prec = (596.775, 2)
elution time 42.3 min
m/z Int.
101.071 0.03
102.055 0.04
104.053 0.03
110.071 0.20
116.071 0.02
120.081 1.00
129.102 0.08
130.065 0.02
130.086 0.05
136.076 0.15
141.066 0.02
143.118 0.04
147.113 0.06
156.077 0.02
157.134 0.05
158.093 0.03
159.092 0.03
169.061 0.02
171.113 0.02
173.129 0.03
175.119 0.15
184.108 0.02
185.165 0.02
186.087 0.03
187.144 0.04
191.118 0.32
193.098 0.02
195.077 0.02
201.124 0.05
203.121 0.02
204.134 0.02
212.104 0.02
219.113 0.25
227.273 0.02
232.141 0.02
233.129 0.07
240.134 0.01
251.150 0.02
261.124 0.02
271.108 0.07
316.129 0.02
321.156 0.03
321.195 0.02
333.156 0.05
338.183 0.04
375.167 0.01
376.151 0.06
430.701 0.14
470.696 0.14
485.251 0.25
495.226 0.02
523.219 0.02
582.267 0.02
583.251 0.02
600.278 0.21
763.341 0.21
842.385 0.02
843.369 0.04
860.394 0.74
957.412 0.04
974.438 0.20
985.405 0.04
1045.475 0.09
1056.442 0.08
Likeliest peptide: FANPYDFYR (confidence 99%)
Mods: none | Formula: C58H73N13O15 | Matched intensity: 76% | Bonds covered: 8 of 8 | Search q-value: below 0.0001 | Observed mass: 1191.535 Da
Fragment assignments:
imm F: 120.081
imm Y: 136.076
y_1-NH3: 158.093
y_1: 175.119
internal NP-CO: 184.108
internal AN: 186.087
a_2: 191.118
internal NP: 212.104
b_2: 219.113
internal PY-CO: 233.129
internal PY: 261.124
b_3-NH3: 316.129
y_2-NH3: 321.156
b_3: 333.156
y_2: 338.183
internal NPY: 375.167
internal PYD: 376.151
y_6²⁺: 430.701
y_3: 485.251
internal PYDF: 523.219
y_4-H2O: 582.267
y_4-NH3: 583.251
y_4: 600.278
y_5: 763.341
y_6-H2O: 842.385
y_6-NH3: 843.369
y_6: 860.394
y_7-NH3: 957.412
y_7: 974.438
y_8: 1045.475

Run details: Enzymatic digestion was performed using trypsin. Fragmented by HCD.